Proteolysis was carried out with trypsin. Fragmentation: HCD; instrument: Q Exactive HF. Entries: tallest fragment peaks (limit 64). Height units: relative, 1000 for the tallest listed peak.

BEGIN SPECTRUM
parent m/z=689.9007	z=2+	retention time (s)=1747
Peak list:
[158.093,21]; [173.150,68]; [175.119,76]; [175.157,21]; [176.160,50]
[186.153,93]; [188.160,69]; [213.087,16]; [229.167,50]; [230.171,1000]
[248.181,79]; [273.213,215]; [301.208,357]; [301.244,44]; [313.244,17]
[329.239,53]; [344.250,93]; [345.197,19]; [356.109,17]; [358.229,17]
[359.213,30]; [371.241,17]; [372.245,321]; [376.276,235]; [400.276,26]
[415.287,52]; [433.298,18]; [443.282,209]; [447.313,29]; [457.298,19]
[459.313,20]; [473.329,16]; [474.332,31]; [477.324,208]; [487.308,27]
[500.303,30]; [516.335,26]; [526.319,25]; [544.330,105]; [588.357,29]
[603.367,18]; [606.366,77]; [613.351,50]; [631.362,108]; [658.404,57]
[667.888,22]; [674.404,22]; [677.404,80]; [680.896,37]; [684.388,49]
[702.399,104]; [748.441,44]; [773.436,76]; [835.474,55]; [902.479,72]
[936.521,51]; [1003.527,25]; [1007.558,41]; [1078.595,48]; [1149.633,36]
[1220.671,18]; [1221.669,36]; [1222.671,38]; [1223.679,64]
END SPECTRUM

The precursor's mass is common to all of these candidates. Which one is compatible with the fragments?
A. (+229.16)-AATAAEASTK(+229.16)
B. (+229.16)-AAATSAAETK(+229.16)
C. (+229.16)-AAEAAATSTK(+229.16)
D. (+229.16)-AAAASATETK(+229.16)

B, peptide (+229.16)-AAATSAAETK(+229.16). The b and y ion matches total 10 for A, 18 for B, 8 for C and 12 for D.

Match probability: 99%
Labelled peaks: 376.28 (y1), 477.32 (y2), 606.37 (y3), 677.40 (y4), 748.44 (y5), 835.47 (y6), 936.52 (y7), 1007.56 (y8), 1078.60 (y9), 301.21 (b1), 372.25 (b2), 443.28 (b3), 544.33 (b4), 631.36 (b5), 702.40 (b6), 773.44 (b7), 902.48 (b8), 1003.53 (b9), 459.31 (y2-18), 588.36 (y3-18), 526.32 (b4-18), 613.35 (b5-18), 684.39 (b6-18), 273.21 (a1), 344.25 (a2), 415.29 (a3), 516.34 (a4), 603.37 (a5), 674.40 (a6), 680.90 (precursor-18^2+), 230.17 (tag ion)